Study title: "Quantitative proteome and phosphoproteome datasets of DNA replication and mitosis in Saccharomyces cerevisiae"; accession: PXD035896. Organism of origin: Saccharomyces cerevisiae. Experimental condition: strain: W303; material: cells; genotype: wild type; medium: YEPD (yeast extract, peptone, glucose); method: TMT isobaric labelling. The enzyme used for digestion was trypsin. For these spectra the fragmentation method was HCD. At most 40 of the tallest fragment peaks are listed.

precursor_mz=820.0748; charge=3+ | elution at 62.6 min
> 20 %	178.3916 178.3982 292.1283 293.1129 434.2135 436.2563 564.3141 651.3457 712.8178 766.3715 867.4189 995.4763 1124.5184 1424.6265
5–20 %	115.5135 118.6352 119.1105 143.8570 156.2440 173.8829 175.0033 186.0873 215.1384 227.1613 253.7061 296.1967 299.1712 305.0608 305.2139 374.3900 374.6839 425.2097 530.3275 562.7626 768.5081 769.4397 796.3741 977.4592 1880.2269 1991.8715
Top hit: (+304.21)-MQSDTQEANDIVTLANLQY
Confidence in the match: highly likely
Modifications: a TMTpro tag on the N-terminus | Theoretical neutral mass: 2457.2018 Da | Explained intensity: 44% | Cleavages seen: 8 of 18 | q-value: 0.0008 | Residues the ladder does not order: A8-D10, I11-Y19
Ion assignments:
  292.1283 y2-H2O
  293.1129 y2-NH3
  299.1712 int LAN
  305.2139 intact tag
  436.2563 b1
  564.3141 b2
  651.3457 b3
  766.3715 b4
  867.4189 b5
  977.4592 b6-H2O
  995.4763 b6
  1124.5184 b7
  1424.6265 b10